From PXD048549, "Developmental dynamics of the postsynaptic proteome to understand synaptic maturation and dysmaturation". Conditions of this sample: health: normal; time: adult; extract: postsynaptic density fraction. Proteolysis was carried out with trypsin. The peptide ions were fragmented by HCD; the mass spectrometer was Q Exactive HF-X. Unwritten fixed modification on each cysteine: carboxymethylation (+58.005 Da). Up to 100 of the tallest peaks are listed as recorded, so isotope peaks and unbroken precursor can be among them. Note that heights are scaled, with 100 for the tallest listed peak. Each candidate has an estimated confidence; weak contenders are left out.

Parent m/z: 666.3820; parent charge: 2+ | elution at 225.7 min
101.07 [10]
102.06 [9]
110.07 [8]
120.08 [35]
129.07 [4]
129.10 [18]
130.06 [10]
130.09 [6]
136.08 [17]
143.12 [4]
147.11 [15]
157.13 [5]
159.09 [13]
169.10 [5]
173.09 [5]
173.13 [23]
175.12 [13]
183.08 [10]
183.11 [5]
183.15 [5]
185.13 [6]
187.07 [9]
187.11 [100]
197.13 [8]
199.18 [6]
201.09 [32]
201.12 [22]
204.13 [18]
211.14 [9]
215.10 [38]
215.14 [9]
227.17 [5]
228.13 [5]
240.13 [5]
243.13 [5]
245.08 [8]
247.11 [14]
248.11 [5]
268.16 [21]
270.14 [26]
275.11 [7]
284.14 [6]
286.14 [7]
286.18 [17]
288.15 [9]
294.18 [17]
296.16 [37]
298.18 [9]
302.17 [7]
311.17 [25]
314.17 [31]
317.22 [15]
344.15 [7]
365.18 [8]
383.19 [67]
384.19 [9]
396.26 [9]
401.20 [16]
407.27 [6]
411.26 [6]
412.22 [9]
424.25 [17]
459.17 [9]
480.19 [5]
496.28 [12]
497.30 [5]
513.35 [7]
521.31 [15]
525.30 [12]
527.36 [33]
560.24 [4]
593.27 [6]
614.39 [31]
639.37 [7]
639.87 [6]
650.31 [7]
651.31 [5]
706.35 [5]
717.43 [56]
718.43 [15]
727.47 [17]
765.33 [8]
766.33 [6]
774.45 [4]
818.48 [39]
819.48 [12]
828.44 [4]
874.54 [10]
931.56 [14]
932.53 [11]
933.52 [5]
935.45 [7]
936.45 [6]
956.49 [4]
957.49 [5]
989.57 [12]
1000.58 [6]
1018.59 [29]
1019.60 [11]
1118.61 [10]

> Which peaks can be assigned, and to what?
ion	m/z
y1 +K	147.11
y2 +F	294.18
y3 +I	407.27
y4 +N	521.31
y6 +PV	717.43
y7 +T	818.48
y8 +L	931.56
y9 +S	1018.59
b2 +(+42.01)-AS	201.09
b3 +L	314.17
b4 +S	401.20
y1-H2O	129.10
y1-NH3	130.09
y9-H2O	1000.58
b2-H2O	183.08
b3-H2O	296.16
b4-H2O	383.19
b5-H2O	496.28
a2	173.09
a3	286.18
int(SLS-H2O)	270.14
int(SLS)	288.15
int(TPV)	298.18
int(SLT)	302.17
int(PVN)	311.17
int(LTPV)	411.26
int(TPVN)	412.22
int(PVNI)	424.25
imm(F)	120.08
b4-H2O iso1	384.19
y6 iso1	718.43
y7 iso1	819.48
y9 iso1	1019.60

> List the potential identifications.
(+42.01)-ASLSLTPVNIFK 0.99
Probable co-eluting peptide: DVEDFLSPLLGK, charge 2, m/z 666.85; its peaks: y2 204.13, b2 215.10, y3 317.22, b3 344.15, b4 459.17, y5 527.36, y6 614.39, y7 727.47, y8 874.54, y9 989.57, y10 1118.61